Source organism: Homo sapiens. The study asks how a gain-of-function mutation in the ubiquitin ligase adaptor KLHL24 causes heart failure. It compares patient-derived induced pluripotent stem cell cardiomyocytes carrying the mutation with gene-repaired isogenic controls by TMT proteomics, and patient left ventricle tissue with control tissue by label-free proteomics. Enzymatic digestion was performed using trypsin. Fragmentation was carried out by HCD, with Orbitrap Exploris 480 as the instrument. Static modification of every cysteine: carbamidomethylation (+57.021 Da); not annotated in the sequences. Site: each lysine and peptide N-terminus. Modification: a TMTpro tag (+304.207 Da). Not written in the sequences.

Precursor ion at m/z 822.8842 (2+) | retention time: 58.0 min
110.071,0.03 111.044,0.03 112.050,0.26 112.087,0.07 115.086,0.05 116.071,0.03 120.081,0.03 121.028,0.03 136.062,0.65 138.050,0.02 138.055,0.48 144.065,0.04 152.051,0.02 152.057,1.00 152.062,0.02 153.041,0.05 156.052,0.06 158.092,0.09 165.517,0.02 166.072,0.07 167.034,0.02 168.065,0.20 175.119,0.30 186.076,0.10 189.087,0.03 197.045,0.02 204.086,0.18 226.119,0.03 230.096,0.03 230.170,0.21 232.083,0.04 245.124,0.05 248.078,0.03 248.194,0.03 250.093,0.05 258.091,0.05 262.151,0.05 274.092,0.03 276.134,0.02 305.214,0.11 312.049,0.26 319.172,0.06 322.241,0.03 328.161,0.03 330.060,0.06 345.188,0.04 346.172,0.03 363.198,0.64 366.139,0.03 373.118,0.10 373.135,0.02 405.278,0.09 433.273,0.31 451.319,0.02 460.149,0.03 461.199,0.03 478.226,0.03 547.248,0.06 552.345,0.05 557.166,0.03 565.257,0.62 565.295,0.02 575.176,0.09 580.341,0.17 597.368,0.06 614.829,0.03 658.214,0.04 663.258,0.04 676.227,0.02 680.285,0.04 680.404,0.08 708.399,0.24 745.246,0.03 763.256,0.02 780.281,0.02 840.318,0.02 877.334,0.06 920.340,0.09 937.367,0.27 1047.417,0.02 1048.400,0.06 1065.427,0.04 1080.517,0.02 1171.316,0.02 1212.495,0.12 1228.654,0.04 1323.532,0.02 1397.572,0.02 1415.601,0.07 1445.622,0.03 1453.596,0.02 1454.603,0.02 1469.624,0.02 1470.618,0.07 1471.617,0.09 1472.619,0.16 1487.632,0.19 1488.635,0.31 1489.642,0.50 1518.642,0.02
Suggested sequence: QFQPCDSDTSR [0.99]
Share of listed intensity explained: 39%
Organism: Homo sapiens
Neutral mass: 1643.754 Da
Order taken from the database: none
Peak assignments:
112.087  R-NH3 immonium
120.081  F immonium
158.092  y1-NH3+
175.119  y1+
245.124  y2-NH3+
262.151  y2+
305.214  whole tag
345.188  y3-H2O+
346.172  y3-NH3+
363.198  y3+
373.118  internal-PCD
405.278  a1+
433.273  b1+
460.149  internal-PCDS
461.199  y4-NH3+
478.226  y4+
547.248  y5-H2O+
552.345  a2+
565.257  y5+
575.176  internal-PCDSD
580.341  b2+
663.258  y6-NH3+
676.227  internal-PCDSDT
680.285  y6+
680.404  a3+
708.399  b3+
840.318  y7+
920.340  y8-NH3+
937.367  y8+
1047.417  y9-H2O+
1048.400  y9-NH3+
1065.427  y9+
1080.517  b6+
1212.495  y10+